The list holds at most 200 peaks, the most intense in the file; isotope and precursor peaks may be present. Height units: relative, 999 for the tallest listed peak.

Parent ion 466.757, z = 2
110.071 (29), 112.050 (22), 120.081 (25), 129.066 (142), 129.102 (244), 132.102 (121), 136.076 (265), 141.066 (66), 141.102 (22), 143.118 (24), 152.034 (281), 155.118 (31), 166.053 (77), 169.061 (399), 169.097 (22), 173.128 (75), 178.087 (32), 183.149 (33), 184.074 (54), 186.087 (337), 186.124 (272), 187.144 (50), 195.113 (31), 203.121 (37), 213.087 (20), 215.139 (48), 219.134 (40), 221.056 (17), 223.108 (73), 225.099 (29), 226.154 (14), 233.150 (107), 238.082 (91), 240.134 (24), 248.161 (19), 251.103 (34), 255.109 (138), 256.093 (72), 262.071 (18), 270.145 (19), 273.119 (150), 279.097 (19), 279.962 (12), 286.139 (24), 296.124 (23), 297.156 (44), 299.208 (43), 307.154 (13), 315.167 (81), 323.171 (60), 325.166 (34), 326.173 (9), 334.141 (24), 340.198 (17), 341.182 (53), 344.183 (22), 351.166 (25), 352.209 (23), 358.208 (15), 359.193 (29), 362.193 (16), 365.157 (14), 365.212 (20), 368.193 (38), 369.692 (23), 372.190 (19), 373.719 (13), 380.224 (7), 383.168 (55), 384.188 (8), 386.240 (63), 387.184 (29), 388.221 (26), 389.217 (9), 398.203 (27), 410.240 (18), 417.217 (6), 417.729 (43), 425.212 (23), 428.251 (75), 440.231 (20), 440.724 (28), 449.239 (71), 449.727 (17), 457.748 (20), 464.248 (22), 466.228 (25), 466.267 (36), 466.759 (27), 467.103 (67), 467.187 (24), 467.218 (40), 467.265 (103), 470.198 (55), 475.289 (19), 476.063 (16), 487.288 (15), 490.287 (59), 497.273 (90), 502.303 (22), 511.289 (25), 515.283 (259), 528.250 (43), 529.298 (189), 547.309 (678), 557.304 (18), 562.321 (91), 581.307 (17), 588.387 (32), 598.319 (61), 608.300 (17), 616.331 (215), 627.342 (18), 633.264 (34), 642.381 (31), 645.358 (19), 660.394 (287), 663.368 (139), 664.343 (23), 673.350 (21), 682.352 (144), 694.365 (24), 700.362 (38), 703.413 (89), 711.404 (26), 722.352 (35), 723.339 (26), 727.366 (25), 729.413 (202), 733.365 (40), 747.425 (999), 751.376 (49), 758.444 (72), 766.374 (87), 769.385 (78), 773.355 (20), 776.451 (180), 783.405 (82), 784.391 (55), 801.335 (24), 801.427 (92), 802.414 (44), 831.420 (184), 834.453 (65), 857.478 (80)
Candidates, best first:
  GQSIGKETI (0.99)
Molecular formula: C39H69N11O15 | Monoisotopic mass: 931.4975 Da | Matched intensity: 48% | Species: Homo sapiens | Stretches of unproven order: G1-Q2
Annotated peaks:
  132.102 y1
  169.061 b2-NH3
  186.087 b2
  186.124 int. GK
  215.139 y2-H2O
  233.150 y2
  255.109 b3-H2O
  256.093 b3-NH3
  273.119 b3
  297.156 int. GKE-H2O
  299.208 int. IGK
  315.167 int. GKE
  341.182 int. KET-H2O
  344.183 y3-H2O
  359.193 int. KET
  362.193 y3
  365.212 y7-H2O 2+
  368.193 b4-H2O
  386.240 int. SIGK
  425.212 b5-H2O
  428.251 int. IGKE
  457.748 precursor-H2O 2+
  466.759 precursor 2+
  490.287 y4
  529.298 y5-H2O
  547.309 y5
  642.381 y6-H2O
  660.394 y6
  682.352 b7-H2O
  700.362 b7
  729.413 y7-H2O
  747.425 y7
  783.405 b8-H2O
  784.391 b8-NH3
  857.478 y8-H2O

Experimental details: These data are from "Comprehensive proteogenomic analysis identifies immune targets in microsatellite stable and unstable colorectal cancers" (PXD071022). Material from Homo sapiens was analysed. Sample preparation did not include digestion with a protease. Recorded on Orbitrap Ascend.